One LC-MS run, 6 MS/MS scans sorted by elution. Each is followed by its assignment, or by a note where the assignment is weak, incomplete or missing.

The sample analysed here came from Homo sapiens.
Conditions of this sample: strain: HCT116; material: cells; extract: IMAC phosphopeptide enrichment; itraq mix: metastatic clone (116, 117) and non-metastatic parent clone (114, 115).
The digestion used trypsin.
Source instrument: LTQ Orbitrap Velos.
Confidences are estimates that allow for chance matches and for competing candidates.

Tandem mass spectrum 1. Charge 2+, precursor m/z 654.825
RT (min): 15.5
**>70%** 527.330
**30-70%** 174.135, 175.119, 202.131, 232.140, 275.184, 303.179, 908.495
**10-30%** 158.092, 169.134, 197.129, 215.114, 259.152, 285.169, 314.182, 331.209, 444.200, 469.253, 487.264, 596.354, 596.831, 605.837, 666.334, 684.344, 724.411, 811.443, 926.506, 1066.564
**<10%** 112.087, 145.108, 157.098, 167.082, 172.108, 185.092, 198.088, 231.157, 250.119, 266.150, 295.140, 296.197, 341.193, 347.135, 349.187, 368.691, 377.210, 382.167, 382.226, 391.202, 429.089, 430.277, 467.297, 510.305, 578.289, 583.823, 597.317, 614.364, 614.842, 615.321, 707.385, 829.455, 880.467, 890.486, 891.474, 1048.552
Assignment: [iTRAQ4plex]-GTPSQS[Phospho]PVVGR (confidence 99%)
PTMs: an iTRAQ 4-plex tag on the N-terminus and phosphorylation on S6; Molecular formula: C49[13C]3H90N16[15N]O20P; Share of listed intensity explained: 76%; Protein: Arf-GAP domain and FG repeat-containing protein 1 (AGFG1, P52594)
Fragment matches:
175.119 → y1
232.140 → y2
331.209 → y3
430.277 → y4
527.330 → y5
202.131 → b1
303.179 → b2
487.264 → b4
615.321 → b5
158.092 → y1-NH3
215.114 → y2-NH3
314.182 → y3-NH3
510.305 → y5-NH3
596.354 → y6-H3PO4
724.411 → y7-H3PO4
811.443 → y8-H3PO4
908.495 → y9-H3PO4
285.169 → b2-H2O
469.253 → b4-H2O
597.317 → b5-H2O
684.344 → b6-H3PO4
880.467 → b8-H3PO4
174.135 → a1
275.184 → a2
605.837 → p-H3PO4++
157.098 → internal VG
167.082 → internal PS-H2O
169.134 → internal PV-CO
185.092 → internal PS
197.129 → internal PV
296.197 → internal PVV
112.087 → immonium R-NH3
145.108 → tag ion

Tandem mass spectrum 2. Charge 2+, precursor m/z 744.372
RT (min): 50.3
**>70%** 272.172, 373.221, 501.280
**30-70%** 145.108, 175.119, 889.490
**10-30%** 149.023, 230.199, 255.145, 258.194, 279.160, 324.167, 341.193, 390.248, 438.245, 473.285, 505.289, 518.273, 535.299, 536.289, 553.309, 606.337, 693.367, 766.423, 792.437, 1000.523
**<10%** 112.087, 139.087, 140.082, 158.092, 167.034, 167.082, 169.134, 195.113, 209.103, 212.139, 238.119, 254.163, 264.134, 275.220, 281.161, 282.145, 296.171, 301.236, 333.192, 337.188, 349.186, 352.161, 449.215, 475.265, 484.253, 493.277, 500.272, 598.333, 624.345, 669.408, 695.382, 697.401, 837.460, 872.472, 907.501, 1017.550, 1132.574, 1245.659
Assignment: [iTRAQ4plex]-LDQPVSAPPS[Phospho]PR (confidence 70%) or [iTRAQ4plex]-LDQPVS[Phospho]APPSPR (confidence 25%)
Protein: Coiled-coil domain-containing protein 6 (CCDC6, Q16204)
Fragment matches (first sequence):
175.119 → y1
272.172 → y2
258.194 → b1
373.221 → b2
501.280 → b3
598.333 → b4
697.401 → b5
158.092 → y1-NH3
254.163 → y2-H2O
255.145 → y2-NH3
341.193 → y3-H3PO4
438.245 → y4-H3PO4
535.299 → y5-H3PO4
606.337 → y6-H3PO4
693.367 → y7-H3PO4
792.437 → y8-H3PO4
889.490 → y9-H3PO4
1017.550 → y10-H3PO4
1132.574 → y11-H3PO4
484.253 → b3-NH3
766.423 → b6-H2O
837.460 → b7-H2O
230.199 → a1
473.285 → a3
669.408 → a5
695.382 → p-H3PO4++
195.113 → internal PP
112.087 → immonium R-NH3
145.108 → tag ion

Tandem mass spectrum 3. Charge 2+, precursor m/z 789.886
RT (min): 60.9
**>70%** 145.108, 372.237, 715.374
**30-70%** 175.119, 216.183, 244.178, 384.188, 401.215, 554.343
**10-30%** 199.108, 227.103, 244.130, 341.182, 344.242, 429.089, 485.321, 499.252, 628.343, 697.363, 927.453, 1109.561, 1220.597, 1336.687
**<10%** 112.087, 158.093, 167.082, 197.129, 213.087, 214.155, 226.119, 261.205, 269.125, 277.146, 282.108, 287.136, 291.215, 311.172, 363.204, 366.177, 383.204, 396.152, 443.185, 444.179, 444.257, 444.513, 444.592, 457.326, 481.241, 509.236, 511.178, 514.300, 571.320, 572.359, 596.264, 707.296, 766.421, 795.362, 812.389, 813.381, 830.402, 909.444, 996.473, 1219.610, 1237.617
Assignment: [iTRAQ4plex]-VQIS[Phospho]PDSGGLPER (confidence 99%)
PTMs: an iTRAQ 4-plex tag on the N-terminus and phosphorylation on S4; Molecular formula: C61[13C]3H108N18[15N]O25P; Share of listed intensity explained: 80%; Protein: Far upstream element-binding protein 2 (KHSRP, Q92945)
Fragment matches:
175.119 → y1
401.215 → y3
514.300 → y4
571.320 → y5
628.343 → y6
715.374 → y7
830.402 → y8
927.453 → y9
244.178 → b1
372.237 → b2
485.321 → b3
158.093 → y1-NH3
287.136 → y2-NH3
383.204 → y3-H2O
384.188 → y3-NH3
697.363 → y7-H2O
812.389 → y8-H2O
813.381 → y8-NH3
909.444 → y9-H2O
996.473 → y10-H3PO4
1109.561 → y11-H3PO4
1237.617 → y12-H3PO4
554.343 → b4-H3PO4
766.421 → b6-H3PO4
216.183 → a1
344.242 → a2
457.326 → a3
199.108 → internal PE-CO
213.087 → internal PD
227.103 → internal PE
112.087 → immonium R-NH3
145.108 → tag ion

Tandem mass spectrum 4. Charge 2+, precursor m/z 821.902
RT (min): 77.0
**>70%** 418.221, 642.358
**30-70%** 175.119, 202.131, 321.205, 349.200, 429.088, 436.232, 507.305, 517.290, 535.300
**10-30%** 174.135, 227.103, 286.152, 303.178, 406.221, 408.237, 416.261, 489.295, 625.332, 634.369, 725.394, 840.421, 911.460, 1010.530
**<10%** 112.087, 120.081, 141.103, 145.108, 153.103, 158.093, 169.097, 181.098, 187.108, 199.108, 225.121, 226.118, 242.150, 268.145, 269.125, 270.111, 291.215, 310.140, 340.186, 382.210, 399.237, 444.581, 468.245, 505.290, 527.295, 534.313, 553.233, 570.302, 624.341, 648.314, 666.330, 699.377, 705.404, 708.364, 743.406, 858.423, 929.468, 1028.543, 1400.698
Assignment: [iTRAQ4plex]-GFSVVADT[Phospho]PELQR (confidence 99%)
PTMs: an iTRAQ 4-plex tag on the N-terminus and phosphorylation on T8; Molecular formula: C66[13C]3H112N18[15N]O25P; Share of listed intensity explained: 83%; Protein: LIM and SH3 domain protein 1 (LASP1, Q14847)
Fragment matches:
175.119 → y1
303.178 → y2
416.261 → y3
642.358 → y5
202.131 → b1
349.200 → b2
436.232 → b3
535.300 → b4
634.369 → b5
705.404 → b6
158.093 → y1-NH3
286.152 → y2-NH3
399.237 → y3-NH3
527.295 → y4-H2O
624.341 → y5-H2O
625.332 → y5-NH3
725.394 → y6-H3PO4
840.421 → y7-H3PO4
911.460 → y8-H3PO4
1010.530 → y9-H3PO4
418.221 → b3-H2O
517.290 → b4-H2O
174.135 → a1
321.205 → a2
408.237 → a3
507.305 → a4
169.097 → internal SV-H2O
187.108 → internal SV
199.108 → internal PE-CO
227.103 → internal PE
242.150 → internal LQ
340.186 → internal PEL
468.245 → internal PELQ
112.087 → immonium R-NH3
120.081 → immonium F
145.108 → tag ion

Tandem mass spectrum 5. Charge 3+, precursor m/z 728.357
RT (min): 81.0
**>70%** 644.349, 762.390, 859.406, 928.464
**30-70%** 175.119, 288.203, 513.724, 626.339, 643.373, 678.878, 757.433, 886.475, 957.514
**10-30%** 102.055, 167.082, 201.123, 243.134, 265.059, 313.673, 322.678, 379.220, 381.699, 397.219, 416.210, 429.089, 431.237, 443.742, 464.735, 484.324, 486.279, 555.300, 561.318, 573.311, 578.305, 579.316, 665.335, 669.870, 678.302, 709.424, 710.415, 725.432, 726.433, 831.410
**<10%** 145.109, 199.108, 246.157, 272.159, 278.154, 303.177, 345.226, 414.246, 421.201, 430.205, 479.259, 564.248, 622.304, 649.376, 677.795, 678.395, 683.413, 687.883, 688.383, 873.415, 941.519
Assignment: [iTRAQ4plex]-VNQSALEAVTPS[Phospho]PSFQQR (confidence 99%)
PTMs: an iTRAQ 4-plex tag on the N-terminus and phosphorylation on S12; Molecular formula: C88[13C]3H148N26[15N]O33P; Share of listed intensity explained: 58%; Protein: DCC-interacting protein 13-alpha (APPL1, Q9UKG1)
Fragment matches:
175.119 → y1
303.177 → y2
431.237 → y3
578.305 → y4
665.335 → y5
762.390 → y6
381.699 → y6++
513.724 → y8++
564.248 → y9++
486.279 → b3
573.311 → b4
644.349 → b5
757.433 → b6
886.475 → b7
957.514 → b8
831.410 → y7-H3PO4
416.210 → y7-H3PO4++
928.464 → y8-H3PO4
464.735 → y8-H3PO4++
555.300 → b4-H2O
626.339 → b5-H2O
199.108 → internal TP
201.123 → internal VT
243.134 → internal LE
265.059 → internal PS[Phospho]
272.159 → internal SAL
102.055 → immonium E
145.109 → tag ion

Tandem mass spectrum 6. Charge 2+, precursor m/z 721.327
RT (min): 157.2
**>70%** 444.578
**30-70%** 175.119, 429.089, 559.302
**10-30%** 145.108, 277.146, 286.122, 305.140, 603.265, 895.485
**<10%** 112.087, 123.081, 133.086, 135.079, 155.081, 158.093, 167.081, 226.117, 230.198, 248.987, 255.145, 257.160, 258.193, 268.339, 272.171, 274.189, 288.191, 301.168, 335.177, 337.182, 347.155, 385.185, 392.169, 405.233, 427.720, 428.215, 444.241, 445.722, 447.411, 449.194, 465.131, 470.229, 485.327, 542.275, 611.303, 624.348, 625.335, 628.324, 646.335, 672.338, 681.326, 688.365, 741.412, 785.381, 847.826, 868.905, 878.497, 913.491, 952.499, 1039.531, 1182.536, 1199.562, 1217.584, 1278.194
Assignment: [iTRAQ4plex]-C[Carbamidomethyl]SGPGLS[Phospho]PGMVR (confidence 99%)
PTMs: an iTRAQ 4-plex tag on the N-terminus, carbamidomethylation on C1 and phosphorylation on S7; Molecular formula: C53[13C]3H97N17[15N]O20PS2; Share of listed intensity explained: 47%; Protein: Filamin-A (FLNA, P21333)
Fragment matches:
175.119 → y1
274.189 → y2
405.233 → y3
559.302 → y5
305.140 → b1
392.169 → b2
449.194 → b3
603.265 → b5
158.093 → y1-NH3
257.160 → y2-NH3
444.241 → y4-H2O
542.275 → y5-NH3
628.324 → y6-H3PO4
741.412 → y7-H3PO4
895.485 → y9-H3PO4
952.499 → y10-H3PO4
1039.531 → y11-H3PO4
785.381 → b7-H3PO4
277.146 → a1
672.338 → p-H3PO4++
286.122 → internal PGM
385.185 → internal PGMV
112.087 → immonium R-NH3
145.108 → tag ion